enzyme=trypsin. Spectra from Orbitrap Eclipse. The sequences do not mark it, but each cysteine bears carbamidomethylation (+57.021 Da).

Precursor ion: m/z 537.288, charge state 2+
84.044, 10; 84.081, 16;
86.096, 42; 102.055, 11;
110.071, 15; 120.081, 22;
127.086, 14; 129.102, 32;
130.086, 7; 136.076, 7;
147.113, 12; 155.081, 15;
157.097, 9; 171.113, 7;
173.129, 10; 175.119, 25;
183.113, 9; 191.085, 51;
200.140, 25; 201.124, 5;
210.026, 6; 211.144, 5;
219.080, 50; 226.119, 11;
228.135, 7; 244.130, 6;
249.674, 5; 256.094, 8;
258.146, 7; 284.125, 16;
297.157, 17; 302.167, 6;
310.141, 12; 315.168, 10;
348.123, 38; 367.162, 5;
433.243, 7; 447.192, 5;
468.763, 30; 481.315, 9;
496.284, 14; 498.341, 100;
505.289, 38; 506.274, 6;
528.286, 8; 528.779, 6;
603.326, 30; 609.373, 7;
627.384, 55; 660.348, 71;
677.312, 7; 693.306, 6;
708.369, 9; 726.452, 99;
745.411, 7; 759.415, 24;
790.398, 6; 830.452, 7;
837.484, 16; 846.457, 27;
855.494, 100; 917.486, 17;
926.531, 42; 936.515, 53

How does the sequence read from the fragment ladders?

The precursor is at m/z 537.288, its charge is 2+, and its neutral mass is 1072.561 Da.

The y ladder begins at 19.018 (water plus a proton) and is read from the C-terminus:
y1 175.119: +156.101 = R
y 498.341: +323.222 = a gap, left open
y 627.384: +129.043 = E
y 726.452: +99.068 = V
y 855.494: +129.042 = E
y 926.531: +71.037 = A
From the last y ion to the whole peptide (MH+): 147.04 = M(+15.99)

b series, reading in from the N-terminus, initial value a proton (1.007):
b2 219.080: +218.073 = a gap consistent with A + M(+15.99), or M + S
b3 348.123: +129.043 = E
b4 447.192: +99.069 = V

So far the sequence reads M(+15.99)AEVE<gap 323.222>R, with masses in place of the unread parts.

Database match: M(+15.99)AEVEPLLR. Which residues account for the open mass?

323.222: PLL, 323.221 by calculation
Its calculated mass is 1072.559 Da, and the precursor gives 1072.561.

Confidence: 0.99
Ion assignments: {"84.044": "E-H2O immonium", "86.096": "L/I immonium", "102.055": "E immonium", "155.081": "b2-CH4SO", "175.119": "y1", "191.085": "a2", "211.144": "internal-PL", "219.080": "b2", "249.674": "y4(2+)", "284.125": "b3-CH4SO", "348.123": "b3", "447.192": "b4", "481.315": "y4-NH3", "498.341": "y4", "505.289": "parent-CH4SO(2+)", "528.286": "parent-H2O(2+)", "528.779": "parent-NH3(2+)", "609.373": "y5-H2O", "627.384": "y5", "726.452": "y6", "837.484": "y7-H2O", "855.494": "y7", "926.531": "y8"}